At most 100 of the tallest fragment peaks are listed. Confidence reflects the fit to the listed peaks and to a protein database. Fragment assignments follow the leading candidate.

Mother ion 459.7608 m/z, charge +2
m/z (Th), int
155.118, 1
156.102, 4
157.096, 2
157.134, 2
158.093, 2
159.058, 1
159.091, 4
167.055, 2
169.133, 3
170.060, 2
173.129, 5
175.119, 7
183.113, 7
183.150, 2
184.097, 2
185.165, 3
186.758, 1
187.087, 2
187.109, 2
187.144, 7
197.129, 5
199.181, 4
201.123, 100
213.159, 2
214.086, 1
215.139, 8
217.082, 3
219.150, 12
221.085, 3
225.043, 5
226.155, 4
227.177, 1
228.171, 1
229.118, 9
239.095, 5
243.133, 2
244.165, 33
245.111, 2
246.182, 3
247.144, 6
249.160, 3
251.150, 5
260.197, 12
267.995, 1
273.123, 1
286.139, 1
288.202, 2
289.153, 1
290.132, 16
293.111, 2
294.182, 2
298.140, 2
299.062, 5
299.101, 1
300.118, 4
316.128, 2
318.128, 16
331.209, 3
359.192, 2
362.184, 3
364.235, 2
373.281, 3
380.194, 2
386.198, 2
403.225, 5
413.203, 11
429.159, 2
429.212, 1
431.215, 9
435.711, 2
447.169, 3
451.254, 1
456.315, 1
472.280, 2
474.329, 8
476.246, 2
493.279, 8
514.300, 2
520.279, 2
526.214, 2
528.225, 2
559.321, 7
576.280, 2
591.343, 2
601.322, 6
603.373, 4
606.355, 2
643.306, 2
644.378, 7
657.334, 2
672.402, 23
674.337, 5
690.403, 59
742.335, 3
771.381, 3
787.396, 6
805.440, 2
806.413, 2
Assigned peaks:
260.197  y2 +IK
373.281  y3 +L
474.329  y4 +T
603.373  y5 +E
690.403  y6 +S
229.118  b2 +DL
456.315  y4-H2O
298.140  b3-H2O
528.225  b5-H2O
201.123  a2
300.118  int. SET-H2O
318.128  int. SET
431.215  int. LSET
Leading candidate: DLSETLIK 0.99
Modified residues: none; Formula: C40H71N9O15; Calculated monoisotopic mass: 917.5070 Da; Bonds covered: 5 of 7; Source protein: sulfiredoxin (aq_324, O66661); Protein positions: 31-38; Organism: Aquifex aeolicus; Neutral mass: 917.507 Da; Order taken from the database: D1-L2, I7-K8

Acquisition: Sample species: Aquifex aeolicus. Cleavage enzyme: trypsin. Instrument: Q Exactive; fragmentation: HCD.